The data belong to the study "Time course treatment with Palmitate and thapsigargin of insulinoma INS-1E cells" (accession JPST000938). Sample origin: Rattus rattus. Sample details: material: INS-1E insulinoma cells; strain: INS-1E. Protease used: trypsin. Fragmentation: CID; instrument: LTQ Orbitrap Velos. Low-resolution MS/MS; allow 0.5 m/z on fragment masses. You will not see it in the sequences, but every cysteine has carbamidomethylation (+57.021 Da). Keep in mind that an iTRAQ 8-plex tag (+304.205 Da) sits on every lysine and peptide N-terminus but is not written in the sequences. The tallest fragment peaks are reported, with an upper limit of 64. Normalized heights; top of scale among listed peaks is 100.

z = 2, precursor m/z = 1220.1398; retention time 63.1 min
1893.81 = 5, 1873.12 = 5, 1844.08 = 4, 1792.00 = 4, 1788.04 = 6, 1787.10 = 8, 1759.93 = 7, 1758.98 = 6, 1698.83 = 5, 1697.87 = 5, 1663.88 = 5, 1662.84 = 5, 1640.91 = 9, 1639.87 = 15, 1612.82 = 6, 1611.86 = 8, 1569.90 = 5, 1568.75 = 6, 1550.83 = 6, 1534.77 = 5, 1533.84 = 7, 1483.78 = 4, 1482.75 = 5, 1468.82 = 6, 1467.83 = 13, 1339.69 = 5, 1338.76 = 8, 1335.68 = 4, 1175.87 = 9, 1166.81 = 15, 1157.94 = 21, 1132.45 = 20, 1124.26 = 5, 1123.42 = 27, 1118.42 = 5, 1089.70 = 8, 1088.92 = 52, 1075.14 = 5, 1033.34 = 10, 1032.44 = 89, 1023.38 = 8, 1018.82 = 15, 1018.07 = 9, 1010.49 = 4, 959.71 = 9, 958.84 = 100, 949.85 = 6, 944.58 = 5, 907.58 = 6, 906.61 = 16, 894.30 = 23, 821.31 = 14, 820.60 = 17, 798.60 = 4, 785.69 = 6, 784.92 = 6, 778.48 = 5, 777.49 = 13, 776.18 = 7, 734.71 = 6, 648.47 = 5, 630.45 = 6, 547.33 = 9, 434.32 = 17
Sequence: ELTEEKETAFEFLSSA
Confidence: 0.99
Modifications: only the fixed ones
Precursor error: -1.1 ppm
Matched intensity: 70%
Bonds covered: 15 of 15
Protein match: Malate dehydrogenase, cytoplasmic (Mdh1, O88989)
Assigned peaks: 434.32 b1 | 547.33 b2 | 630.45 b3-H2O | 648.47 b3 | 777.49 b4 | 778.48 b4 iso1 | 784.92 b8^2 | 820.60 b9^2 | 894.30 b10^2 | 906.61 b5 | 907.58 b5 iso1 | 958.84 b11^2 | 1032.44 b12^2 | 1088.92 b13^2 | 1132.45 b14^2 | 1166.81 b15-H2O^2 | 1175.87 b15^2 | 1338.76 b6 | 1339.69 b6 iso1 | 1467.83 b7 | 1468.82 b7 iso1 | 1533.84 y11 | 1534.77 y11 iso1 | 1550.83 b8-H2O | 1568.75 b8 | 1569.90 b8 iso1 | 1611.86 a9 | 1639.87 b9 | 1640.91 b9 iso1 | 1662.84 y12 | 1663.88 y12 iso1 | 1758.98 a10 | 1787.10 b10 | 1788.04 b10 iso1 | 1792.00 y13